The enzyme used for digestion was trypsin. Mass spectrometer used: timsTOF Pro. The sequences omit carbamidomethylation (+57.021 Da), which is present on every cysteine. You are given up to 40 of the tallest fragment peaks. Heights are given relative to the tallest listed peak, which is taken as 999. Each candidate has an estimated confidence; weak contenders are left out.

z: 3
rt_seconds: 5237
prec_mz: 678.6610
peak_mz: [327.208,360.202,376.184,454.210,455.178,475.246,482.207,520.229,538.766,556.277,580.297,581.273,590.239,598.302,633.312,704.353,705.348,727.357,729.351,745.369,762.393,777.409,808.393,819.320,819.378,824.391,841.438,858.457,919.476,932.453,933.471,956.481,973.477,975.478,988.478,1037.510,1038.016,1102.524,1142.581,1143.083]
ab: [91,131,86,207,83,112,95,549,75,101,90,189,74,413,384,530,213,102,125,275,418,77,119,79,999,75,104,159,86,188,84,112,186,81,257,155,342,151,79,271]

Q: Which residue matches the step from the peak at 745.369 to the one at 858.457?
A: It works out to 113.088, which fits leucine or isoleucine (L/I) (residue mass 113.084).

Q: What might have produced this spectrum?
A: QPCIVFIDEIDALCGQR [almost certain]

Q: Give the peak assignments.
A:
360.202 → y(3)
376.184 → FID internal
482.207 → b(4)-NH3
520.229 → y(4)
580.297 → b(5)-H2O
581.273 → b(5)-NH3
598.302 → b(5)
633.312 → y(5)
704.353 → y(6)
727.357 → b(6)-H2O
745.369 → b(6)
819.378 → y(7)
841.438 → b(7)-NH3
858.457 → b(7)
932.453 → y(8)
973.477 → b(8)
1102.524 → b(9)